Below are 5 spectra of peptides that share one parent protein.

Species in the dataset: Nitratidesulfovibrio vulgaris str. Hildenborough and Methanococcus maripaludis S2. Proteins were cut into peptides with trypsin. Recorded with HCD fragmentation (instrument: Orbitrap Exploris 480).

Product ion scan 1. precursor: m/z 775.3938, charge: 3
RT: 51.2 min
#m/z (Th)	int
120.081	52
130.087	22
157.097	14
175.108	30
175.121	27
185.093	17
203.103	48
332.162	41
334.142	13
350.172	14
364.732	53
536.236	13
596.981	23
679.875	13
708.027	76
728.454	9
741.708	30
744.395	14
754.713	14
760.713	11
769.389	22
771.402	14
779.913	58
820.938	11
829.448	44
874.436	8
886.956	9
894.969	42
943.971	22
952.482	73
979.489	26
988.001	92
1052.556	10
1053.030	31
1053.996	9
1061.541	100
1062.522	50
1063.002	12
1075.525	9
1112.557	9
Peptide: TTFADMVAEMVREDVNLARR (0.99)
Identified fragments: 175.121 y1; 728.454 y6; 364.732 y6(2+); 679.875 y11(2+); 744.395 y12(2+); 779.913 y13(2+); 829.448 y14(2+); 894.969 y15(2+); 952.482 y16(2+); 988.001 y17(2+); 1061.541 y18(2+); 708.027 y18(3+); 741.708 y19(3+); 203.103 b2; 350.172 b3; 536.236 b5; 1075.525 b19(2+); 771.402 y13-NH3(2+); 820.938 y14-NH3(2+); 943.971 y16-NH3(2+); 979.489 y17-NH3(2+); 1053.030 y18-NH3(2+); 185.093 b2-H2O; 332.162 b3-H2O; 175.108 a2; 769.389 prec-H2O(3+); 334.142 internal-FAD; 120.081 immonium F

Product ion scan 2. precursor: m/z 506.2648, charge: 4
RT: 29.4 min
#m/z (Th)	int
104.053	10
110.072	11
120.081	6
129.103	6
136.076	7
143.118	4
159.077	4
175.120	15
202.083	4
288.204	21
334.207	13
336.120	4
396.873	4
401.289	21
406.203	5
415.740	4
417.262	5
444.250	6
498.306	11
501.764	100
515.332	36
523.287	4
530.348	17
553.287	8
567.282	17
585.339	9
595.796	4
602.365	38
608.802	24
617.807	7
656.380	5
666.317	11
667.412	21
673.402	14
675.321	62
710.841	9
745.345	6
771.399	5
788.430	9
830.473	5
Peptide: RFILHYGDMTDASNLIR (0.99)
Identified fragments: 175.120 y1; 288.204 y2; 401.289 y3; 515.332 y4; 602.365 y5; 673.402 y6; 788.430 y7; 417.262 b3; 530.348 b4; 667.412 b5; 334.207 b5(2+); 830.473 b6; 415.740 b6(2+); 444.250 b7(2+); 501.764 b8(2+); 567.282 b9(2+); 617.807 b10(2+); 675.321 b11(2+); 710.841 b12(2+); 498.306 y4-NH3; 585.339 y5-NH3; 656.380 y6-NH3; 771.399 y7-NH3; 608.802 b10-H2O(2+); 666.317 b11-H2O(2+); 745.345 b13-H2O(2+); 159.077 internal-AS; 202.083 internal-SN; 336.120 internal-YGD; 104.053 immonium M; 110.072 immonium H; 120.081 immonium F; 136.076 immonium Y

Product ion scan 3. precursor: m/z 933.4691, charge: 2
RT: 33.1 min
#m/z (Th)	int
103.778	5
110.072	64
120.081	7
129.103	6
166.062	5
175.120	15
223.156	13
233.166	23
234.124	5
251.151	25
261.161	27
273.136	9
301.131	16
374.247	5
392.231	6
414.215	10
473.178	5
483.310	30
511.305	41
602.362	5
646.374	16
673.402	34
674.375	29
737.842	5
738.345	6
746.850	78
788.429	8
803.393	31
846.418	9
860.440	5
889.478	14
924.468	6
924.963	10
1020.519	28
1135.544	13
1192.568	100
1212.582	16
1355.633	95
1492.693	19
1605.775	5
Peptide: FILHYGDMTDASNLIR (0.99)
Identified fragments: 175.120 y1; 602.362 y5; 673.402 y6; 788.429 y7; 889.478 y8; 1020.519 y9; 1135.544 y10; 1192.568 y11; 1355.633 y12; 1492.693 y13; 746.850 y13(2+); 1605.775 y14; 803.393 y14(2+); 261.161 b2; 374.247 b3; 511.305 b4; 674.375 b5; 846.418 b7; 737.842 y13-H2O(2+); 233.166 a2; 483.310 a4; 646.374 a5; 924.468 prec-H2O(2+); 924.963 prec-NH3(2+); 223.156 internal-LH-CO; 251.151 internal-LH; 273.136 internal-HY-CO; 301.131 internal-HY; 414.215 internal-LHY; 473.178 internal-HYGD; 110.072 immonium H; 120.081 immonium F; 738.345 y13-H2O(2+) iso1

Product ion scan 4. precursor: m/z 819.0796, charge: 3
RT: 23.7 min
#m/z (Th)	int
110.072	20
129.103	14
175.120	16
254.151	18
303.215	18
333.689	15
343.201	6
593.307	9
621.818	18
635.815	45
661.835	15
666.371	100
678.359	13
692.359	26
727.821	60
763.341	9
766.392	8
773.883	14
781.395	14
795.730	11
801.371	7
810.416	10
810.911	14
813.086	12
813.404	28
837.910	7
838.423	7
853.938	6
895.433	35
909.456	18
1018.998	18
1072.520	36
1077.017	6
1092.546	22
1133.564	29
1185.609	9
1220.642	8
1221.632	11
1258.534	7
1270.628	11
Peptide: ASLFNTDRIDHLYQDPHEKR (0.99)
Identified fragments: 175.120 y1; 303.215 y2; 666.371 y5; 333.689 y5(2+); 781.395 y6; 909.456 y7; 1072.520 y8; 1185.609 y9; 593.307 y9(2+); 661.835 y10(2+); 853.938 y13(2+); 1018.998 y16(2+); 1092.546 y17(2+); 766.392 y18(3+); 1133.564 b10; 1270.628 b11; 635.815 b11(2+); 692.359 b12(2+); 773.883 b13(2+); 837.910 b14(2+); 895.433 b15(2+); 1077.017 b18(2+); 254.151 b3-H2O; 813.404 prec-NH3(3+); 110.072 immonium H

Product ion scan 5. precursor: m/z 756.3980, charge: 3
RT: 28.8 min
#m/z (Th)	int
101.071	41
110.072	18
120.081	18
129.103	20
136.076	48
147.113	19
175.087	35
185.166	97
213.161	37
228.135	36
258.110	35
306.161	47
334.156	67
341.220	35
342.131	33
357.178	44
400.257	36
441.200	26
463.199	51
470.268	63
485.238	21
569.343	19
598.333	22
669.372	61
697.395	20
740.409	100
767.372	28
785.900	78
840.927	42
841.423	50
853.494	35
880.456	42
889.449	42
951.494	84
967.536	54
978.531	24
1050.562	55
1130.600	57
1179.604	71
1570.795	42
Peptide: IVQEVQPDEVYNLAAQSHVK (0.99)
Identified fragments: 147.113 y1; 598.333 y5; 669.372 y6; 740.409 y7; 853.494 y8; 967.536 y9; 1130.600 y10; 1570.795 y14; 785.900 y14(2+); 213.161 b2; 341.220 b3; 470.268 b4; 697.395 b6; 129.103 y1-H2O; 840.927 y15-H2O(2+); 841.423 y15-NH3(2+); 185.166 a2; 228.135 internal-VQ; 258.110 internal-QE; 342.131 internal-PDE; 357.178 internal-VQE; 441.200 internal-PDEV; 485.238 internal-QEVQ; 101.071 immonium Q; 110.072 immonium H; 136.076 immonium Y
Likely interfering peptide: FWEVALDDHPGVK (2+, m/z 756.88): 334.156 b2; 400.257 y4; 463.199 b3; 767.372 y7; 880.456 y8; 951.494 y9; 1050.562 y10; 1179.604 y11

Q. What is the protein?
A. GDP-mannose 4,6-dehydratase (gmd, Q72EX0, Nitratidesulfovibrio vulgaris).

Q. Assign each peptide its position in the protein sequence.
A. ASLFNTDRIDHLYQDPHEKR (35-54), RFILHYGDMTDASNLIR (56-72), FILHYGDMTDASNLIR (57-72), IVQEVQPDEVYNLAAQSHVK (73-92), TTFADMVAEMVREDVNLARR (346-365).

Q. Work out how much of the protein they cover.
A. The peptides cover 77 of the 381 residues, i.e. 20%.